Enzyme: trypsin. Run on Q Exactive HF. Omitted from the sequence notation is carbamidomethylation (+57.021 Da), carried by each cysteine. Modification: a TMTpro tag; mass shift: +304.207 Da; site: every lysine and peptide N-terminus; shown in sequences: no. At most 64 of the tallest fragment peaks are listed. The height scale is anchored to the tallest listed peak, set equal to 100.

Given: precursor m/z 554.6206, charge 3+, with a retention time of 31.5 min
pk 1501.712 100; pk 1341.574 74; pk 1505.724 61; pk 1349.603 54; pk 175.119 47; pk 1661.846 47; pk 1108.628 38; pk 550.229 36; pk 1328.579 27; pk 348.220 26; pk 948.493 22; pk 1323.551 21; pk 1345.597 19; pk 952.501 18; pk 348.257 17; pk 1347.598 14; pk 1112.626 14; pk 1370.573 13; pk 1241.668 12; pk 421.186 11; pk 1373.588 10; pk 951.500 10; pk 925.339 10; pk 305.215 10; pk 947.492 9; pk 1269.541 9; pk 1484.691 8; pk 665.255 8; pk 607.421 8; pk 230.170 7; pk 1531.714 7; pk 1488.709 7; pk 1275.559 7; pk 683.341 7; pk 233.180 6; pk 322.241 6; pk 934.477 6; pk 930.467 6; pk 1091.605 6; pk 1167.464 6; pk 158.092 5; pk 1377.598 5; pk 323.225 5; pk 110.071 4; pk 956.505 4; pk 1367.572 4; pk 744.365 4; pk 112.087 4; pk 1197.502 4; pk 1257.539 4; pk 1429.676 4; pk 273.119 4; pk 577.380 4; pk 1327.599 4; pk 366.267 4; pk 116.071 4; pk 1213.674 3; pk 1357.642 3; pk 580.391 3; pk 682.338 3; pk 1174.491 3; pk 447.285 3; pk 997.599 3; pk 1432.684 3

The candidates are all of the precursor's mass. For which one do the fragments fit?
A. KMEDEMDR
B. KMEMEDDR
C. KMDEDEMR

A, KMEDEMDR.

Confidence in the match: very strong, 99%
Fragment matches: [(112.087, "immonium R-NH3"), (158.092, "y1-NH3"), (175.119, "y1"), (273.119, "y2-NH3"), (305.215, "whole tag"), (421.186, "y3"), (550.229, "y4"), (665.255, "y5"), (744.365, "b7++"), (925.339, "y7"), (997.599, "b3"), (1112.626, "b4"), (1213.674, "a5"), (1241.668, "b5"), (1661.846, "precursor")]